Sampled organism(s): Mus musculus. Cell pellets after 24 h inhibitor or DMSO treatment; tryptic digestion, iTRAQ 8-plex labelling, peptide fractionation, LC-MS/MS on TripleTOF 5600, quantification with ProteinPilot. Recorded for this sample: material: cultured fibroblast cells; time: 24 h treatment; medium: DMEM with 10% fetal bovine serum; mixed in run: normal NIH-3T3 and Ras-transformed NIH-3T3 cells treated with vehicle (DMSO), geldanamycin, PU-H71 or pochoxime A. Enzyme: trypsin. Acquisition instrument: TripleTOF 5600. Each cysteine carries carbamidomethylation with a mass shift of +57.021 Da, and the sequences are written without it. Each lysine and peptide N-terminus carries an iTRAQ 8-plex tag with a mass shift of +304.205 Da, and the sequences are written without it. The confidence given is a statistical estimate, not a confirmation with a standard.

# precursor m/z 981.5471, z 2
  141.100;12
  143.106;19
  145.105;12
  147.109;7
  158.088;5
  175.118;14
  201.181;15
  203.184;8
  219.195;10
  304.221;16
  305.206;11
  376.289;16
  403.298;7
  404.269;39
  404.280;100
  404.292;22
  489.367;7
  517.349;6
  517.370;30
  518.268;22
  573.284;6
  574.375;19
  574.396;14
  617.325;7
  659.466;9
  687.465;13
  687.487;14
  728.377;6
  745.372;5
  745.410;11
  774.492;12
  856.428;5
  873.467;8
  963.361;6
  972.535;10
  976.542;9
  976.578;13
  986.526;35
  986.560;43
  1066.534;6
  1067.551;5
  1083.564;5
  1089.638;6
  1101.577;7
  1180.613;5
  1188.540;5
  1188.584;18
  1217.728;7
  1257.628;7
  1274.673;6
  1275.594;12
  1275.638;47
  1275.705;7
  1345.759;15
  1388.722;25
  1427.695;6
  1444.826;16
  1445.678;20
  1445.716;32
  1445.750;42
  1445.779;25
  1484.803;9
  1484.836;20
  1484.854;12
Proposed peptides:
- VIGLSSDLQQVGGASAR	0.99
PTMs: only the fixed ones; Calculated mass: 1961.0849 Da; Backbone bonds with an ion: 12 of 16; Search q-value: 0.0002; Order not fixed by the main ion series: G12-A16
Fragment matches: y1 175.118, a1 376.289, b1 404.280, a2 489.367, b2 517.370, y6 518.268, b3 574.396, y7 617.325, b4 687.465, y8-NH3 728.377, b5 774.492, y9-NH3 856.428, y9 873.467, precursor-H2O²⁺ 972.535, b7 976.578, y10 986.526, y11-H2O 1083.564, b8 1089.638, y11 1101.577, y12 1188.584, b9 1217.728, y13-H2O 1257.628, y13 1275.638, b10 1345.759, y14 1388.722, y15-H2O 1427.695, b11 1444.826, y15 1445.750, b12-NH3 1484.836